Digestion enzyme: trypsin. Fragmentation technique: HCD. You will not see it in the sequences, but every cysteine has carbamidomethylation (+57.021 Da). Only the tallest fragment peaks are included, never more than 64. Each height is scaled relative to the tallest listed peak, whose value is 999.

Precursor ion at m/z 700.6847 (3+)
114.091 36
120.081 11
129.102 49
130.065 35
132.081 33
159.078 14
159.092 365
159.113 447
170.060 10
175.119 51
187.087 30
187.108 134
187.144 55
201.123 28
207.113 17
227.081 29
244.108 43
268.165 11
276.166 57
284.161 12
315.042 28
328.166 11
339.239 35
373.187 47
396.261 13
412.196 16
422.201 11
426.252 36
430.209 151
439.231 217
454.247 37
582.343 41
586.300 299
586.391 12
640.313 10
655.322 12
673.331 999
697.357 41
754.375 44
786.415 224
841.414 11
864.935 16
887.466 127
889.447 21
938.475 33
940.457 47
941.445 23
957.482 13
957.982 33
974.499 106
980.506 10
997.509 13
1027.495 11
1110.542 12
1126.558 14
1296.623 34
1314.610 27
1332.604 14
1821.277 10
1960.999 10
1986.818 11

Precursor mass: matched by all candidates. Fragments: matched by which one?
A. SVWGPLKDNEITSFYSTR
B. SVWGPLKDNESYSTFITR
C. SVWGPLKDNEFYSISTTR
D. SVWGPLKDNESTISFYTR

Option D. The counts of b and y ions that match are 11 for A, 11 for B, 10 for C and 15 for D.

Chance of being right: 99%
Ion assignments:
| m/z | ion |
|---|---|
| 175.119 | y1 |
| 276.166 | y2 |
| 439.231 | y3 |
| 586.300 | y4 |
| 673.331 | y5 |
| 786.415 | y6 |
| 887.466 | y7 |
| 974.499 | y8 |
| 1332.604 | y11 |
| 957.482 | y16++ |
| 187.108 | b2 |
| 373.187 | b3 |
| 430.209 | b4 |
| 997.509 | b9 |
| 1126.558 | b10 |
| 422.201 | y3-NH3 |
| 655.322 | y5-H2O |
| 328.166 | y5-H2O++ |
| 412.196 | b4-H2O |
| 1296.623 | b12-H2O |
| 159.113 | a2 |
| 201.123 | internal IS |
| 244.108 | internal WG |
| 268.165 | internal GPL |
| 339.239 | internal PLK |
| 396.261 | internal GPLK |
| 454.247 | internal WGPL |
| 697.357 | internal PLKDNE |
| 120.081 | imm. F |
| 159.092 | imm. W |